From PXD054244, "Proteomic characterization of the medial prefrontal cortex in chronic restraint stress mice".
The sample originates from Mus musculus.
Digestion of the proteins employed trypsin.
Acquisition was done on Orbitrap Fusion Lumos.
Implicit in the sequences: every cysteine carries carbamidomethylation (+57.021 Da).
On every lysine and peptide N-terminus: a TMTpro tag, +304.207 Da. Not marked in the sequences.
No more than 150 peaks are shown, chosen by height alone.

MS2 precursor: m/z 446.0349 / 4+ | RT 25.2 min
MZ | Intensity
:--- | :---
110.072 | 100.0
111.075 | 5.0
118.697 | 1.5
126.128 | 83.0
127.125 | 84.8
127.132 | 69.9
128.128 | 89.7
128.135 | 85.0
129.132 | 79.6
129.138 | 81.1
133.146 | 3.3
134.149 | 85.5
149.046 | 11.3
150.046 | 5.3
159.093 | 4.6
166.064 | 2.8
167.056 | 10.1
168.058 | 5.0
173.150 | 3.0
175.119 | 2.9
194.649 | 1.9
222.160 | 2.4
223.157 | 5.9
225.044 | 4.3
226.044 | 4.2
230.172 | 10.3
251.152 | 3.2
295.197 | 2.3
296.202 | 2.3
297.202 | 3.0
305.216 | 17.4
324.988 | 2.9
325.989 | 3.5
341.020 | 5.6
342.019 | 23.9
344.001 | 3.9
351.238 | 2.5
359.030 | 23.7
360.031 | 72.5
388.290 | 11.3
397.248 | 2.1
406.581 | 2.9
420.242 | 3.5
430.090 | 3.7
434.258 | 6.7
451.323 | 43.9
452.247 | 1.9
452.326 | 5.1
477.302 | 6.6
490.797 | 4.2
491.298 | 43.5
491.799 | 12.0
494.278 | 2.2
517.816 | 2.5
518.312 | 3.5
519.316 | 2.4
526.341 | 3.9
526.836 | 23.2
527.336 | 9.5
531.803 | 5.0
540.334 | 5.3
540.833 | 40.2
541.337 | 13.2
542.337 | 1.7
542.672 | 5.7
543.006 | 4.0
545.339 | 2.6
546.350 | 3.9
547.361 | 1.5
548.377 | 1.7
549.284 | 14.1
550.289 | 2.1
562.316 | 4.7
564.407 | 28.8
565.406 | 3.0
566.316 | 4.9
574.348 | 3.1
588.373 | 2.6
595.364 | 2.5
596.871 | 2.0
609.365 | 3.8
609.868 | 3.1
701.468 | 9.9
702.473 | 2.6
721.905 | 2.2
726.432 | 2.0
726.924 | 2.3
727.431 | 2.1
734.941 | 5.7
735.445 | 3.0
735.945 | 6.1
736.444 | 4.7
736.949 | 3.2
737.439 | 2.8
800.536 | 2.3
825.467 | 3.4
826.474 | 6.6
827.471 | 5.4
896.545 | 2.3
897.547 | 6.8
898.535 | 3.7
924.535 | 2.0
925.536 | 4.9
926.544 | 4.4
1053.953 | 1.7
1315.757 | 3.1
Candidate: EDKVHLK (very high, 99%)
Mods: only the fixed ones | Elemental formula: C62[13C]21H140N14[15N]6O21 | Precursor error: +4.3 ppm | Cleavages seen: 6 of 6 | Species: Mus musculus | Measured neutral mass: 1780.110 Da
Labelled peaks: y1 +K 451.32, y2 +L 564.41, y3 +H 701.47, y3++ 351.24, y4 +V 800.54, b1 +E 434.26, b2 +D 549.28, b3++ +K 491.30, b4++ +V 540.83, b5++ +H 609.37, b5+++ 406.58, int. HL-CO 223.16, int. HL 251.15, imm. H 110.07, whole tag 305.22, tag reporter 126.13, tag reporter 127.13, tag reporter 127.13, tag reporter 128.13, tag reporter 128.14, tag reporter 129.13, tag reporter 129.14, tag reporter 133.15, tag reporter 134.15, imm. H isotope 111.08, y1 isotope 452.33, b3++ isotope 491.80, b4++ isotope 541.34, b2 isotope 550.29, y2 isotope 565.41, b5++ isotope 609.87, y3 isotope 702.47